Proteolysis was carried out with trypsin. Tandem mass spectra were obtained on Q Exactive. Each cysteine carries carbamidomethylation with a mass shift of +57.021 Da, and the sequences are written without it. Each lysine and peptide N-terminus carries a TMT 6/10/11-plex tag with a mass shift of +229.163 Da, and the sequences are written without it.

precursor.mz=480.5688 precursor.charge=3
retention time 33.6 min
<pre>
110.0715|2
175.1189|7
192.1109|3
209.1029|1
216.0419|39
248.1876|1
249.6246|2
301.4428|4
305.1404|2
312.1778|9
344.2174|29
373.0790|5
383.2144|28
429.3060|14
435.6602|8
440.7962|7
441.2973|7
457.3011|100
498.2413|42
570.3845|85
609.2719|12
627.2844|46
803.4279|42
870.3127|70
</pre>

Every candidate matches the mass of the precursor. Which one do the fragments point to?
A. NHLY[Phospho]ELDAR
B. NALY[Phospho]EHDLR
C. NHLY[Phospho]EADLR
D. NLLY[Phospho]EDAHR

D = NLLY[Phospho]EDAHR. b and y ions matched to peaks: 2 for A, 2 for B, 2 for C and 11 for D.

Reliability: confident
Annotation: 110.0715 imm(H); 175.1189 y1; 192.1109 y3++; 209.1029 internal AH; 216.0419 imm(Y(ph)); 249.6246 y4++; 305.1404 y5-H2O++; 312.1778 y2; 373.0790 internal Y[Phospho]E; 383.2144 y3; 429.3060 a2; 435.6602 y6++; 457.3011 b2; 498.2413 y4; 570.3845 b3; 609.2719 y5-H2O; 627.2844 y5; 870.3127 y6